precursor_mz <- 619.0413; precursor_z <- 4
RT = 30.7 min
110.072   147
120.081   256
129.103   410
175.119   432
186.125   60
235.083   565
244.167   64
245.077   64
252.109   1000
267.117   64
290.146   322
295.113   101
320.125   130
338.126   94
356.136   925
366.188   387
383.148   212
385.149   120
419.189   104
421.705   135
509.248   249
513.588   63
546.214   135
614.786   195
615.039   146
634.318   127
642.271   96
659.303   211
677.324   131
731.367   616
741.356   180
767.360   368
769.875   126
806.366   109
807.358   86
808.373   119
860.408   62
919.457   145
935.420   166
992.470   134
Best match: NHMYLFEGKDYSKEPSKEDR (99%)
Molecular formula: C108H161N29O36S
Theoretical neutral mass: 2472.1380 Da
Precursor error: -0.8 ppm
Source protein: Chromodomain-helicase-DNA-binding protein 1-like (CHD1L, Q86WJ1)
Neutral mass: 2472.136 Da
Residues the ladder does not order: N1-H2, G8-K9, D10-K13, S16-K17
Interpreted peaks:
110.072,imm. H
120.081,imm. F
175.119,y1
186.125,int GK
235.083,b2-NH3
245.077,int ED
252.109,b2
267.117,int MY-CO
290.146,y2
295.113,int MY
366.188,y6^2+
383.148,b3
419.189,y3
421.705,y7-H2O^2+
513.588,y13^3+
546.214,b4
614.786,p-NH3^4+
615.039,p-NH3^4+ M+1
634.318,y5
642.271,b5-NH3
659.303,b5
677.324,y11^2+
731.367,y6
769.875,y13^2+
806.366,b6
860.408,y7
935.420,b7

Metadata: Sample from Homo sapiens. The digesting enzyme was trypsin. The technique used to fragment the peptides was HCD.